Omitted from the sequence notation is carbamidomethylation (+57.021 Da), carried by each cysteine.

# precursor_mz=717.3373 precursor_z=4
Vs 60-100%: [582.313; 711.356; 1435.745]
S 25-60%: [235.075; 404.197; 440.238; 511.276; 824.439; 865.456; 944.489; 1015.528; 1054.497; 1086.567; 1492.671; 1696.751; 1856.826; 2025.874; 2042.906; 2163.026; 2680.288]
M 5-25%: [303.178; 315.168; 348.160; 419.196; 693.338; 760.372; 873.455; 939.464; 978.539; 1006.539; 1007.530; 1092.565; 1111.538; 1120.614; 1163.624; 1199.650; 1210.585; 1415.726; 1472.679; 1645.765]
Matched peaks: 303.178 y2; 440.238 y3; 511.276 y4; 582.313 y5; 711.356 y6; 824.439 y7; 939.464 y8; 1054.497 y9; 1210.585 y11; 404.197 y11+++; 1472.679 y13; 2163.026 y19; 2042.906 b18; 693.338 y6-H2O; 1492.671 b13-NH3; 1696.751 b15-NH3; 2025.874 b18-NH3; 419.196 DFGV internal
Plausible peptides:
1) WPDPAHPQQSHLDFGVDDLEAAHQR	0.99
Modifications: none | Elemental formula: C126H180N38O40 | From protein: Glyoxalase-like domain protein (SRIMR7_32695, A0ABY3ZAW7) | Residues: 69-93 | Order not shown by the fragments: W1-H6, P7-L12, D13-F14, G15-V16, Q24-R25

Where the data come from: Species of origin: Streptomyces rimosus subsp. rimosus. Sample conditions: material: cells. The digestion used trypsin. The peptides were measured on Q Exactive HF. Note that fragments of known charge are reported as if singly charged.